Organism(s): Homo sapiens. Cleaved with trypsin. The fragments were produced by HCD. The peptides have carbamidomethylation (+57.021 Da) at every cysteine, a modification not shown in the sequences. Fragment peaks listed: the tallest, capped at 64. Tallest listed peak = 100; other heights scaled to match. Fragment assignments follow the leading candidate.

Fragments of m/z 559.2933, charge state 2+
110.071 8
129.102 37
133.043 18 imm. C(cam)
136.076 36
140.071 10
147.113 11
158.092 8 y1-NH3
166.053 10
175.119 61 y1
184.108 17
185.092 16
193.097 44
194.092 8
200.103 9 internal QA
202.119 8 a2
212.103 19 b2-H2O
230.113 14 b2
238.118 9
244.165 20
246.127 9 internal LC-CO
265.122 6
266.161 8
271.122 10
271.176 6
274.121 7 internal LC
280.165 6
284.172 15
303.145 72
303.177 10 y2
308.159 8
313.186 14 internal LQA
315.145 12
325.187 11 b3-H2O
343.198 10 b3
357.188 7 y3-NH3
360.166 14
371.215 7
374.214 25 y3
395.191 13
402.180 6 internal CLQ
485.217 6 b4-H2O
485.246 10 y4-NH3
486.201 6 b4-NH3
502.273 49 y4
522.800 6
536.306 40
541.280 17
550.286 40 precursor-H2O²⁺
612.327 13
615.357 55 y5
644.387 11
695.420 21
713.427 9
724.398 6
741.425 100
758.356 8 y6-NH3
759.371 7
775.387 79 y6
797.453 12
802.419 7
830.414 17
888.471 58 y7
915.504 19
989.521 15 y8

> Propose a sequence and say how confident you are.
QTLCLQAQR [99%]

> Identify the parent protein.
WASH complex subunit 2A (WASHC2A, Q641Q2), residues 591 to 599.